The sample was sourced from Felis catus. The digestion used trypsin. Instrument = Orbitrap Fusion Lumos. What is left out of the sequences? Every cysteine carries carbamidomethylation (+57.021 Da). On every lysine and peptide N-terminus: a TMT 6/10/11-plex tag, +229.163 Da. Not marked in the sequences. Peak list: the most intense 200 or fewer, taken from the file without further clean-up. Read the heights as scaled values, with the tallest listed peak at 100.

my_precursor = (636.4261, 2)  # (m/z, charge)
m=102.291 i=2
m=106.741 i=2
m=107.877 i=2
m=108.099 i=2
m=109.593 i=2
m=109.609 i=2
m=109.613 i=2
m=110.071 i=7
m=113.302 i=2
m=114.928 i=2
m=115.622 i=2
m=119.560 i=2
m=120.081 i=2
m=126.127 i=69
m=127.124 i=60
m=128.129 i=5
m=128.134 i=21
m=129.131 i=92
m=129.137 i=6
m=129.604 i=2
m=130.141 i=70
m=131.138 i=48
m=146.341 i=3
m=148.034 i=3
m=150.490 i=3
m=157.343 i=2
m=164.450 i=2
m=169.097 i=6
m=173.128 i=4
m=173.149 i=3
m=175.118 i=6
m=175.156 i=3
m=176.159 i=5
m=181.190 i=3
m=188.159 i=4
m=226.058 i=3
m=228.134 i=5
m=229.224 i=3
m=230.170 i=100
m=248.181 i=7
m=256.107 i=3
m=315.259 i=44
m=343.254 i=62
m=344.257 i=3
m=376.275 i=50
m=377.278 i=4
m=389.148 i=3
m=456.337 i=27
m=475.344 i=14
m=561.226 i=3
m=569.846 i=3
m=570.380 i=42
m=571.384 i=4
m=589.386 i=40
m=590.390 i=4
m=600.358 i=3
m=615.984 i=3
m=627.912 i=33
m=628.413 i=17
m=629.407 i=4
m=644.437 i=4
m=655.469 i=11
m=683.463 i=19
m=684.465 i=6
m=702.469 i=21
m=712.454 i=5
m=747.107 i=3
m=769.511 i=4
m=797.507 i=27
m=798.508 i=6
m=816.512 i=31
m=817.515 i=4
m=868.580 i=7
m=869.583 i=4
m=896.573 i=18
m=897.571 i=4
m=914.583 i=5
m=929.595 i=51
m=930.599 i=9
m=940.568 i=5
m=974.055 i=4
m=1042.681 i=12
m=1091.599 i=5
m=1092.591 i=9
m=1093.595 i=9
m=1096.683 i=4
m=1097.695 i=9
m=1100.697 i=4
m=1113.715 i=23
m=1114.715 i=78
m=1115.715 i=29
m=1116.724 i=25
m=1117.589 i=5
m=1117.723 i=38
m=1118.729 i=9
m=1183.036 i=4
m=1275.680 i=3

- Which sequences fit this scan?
  ILNINVK
Conf.: very high, 99%

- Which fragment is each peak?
  - 230.17: tag ion
- 129.13: reporter
- 130.14: reporter
- 126.13: reporter
- 343.25: b1
- 127.12: reporter
- 929.60: y6
- 376.28: y1
- 131.14: reporter
- 315.26: a1
- 570.38: b3
- 589.39: y3
- 627.91: parent-NH3++
- 816.51: y5
- 456.34: b2
- 797.51: b5
- 702.47: y4
- 128.13: reporter
- 683.46: b4
- 896.57: b6
- 628.41: parent-NH3++ isotope
- 475.34: y2
- 655.47: a4
- 930.60: y6 isotope
- 868.58: a6
- 684.47: b4 isotope
- 129.14: reporter
- 798.51: b5 isotope
- 128.13: reporter
- 228.13: internal LN
- 817.52: y5 isotope
- 897.57: b6 isotope
- 571.38: b3 isotope
- 590.39: y3 isotope
- 869.58: a6 isotope
- 377.28: y1 isotope
- 769.51: a5
- 344.26: b1 isotope

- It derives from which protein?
  Dehydrogenase/reductase SDR family member 4 (LOC101098145, A0ABI7ZW35), residues 138 to 144.

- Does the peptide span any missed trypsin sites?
  None were missed.

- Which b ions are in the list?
  b1, b2, b3, b4, b5 and b6.

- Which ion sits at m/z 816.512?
  The m/z 816.512 peak is y5, meaning the last 5 residues (NINVK), charge 1+.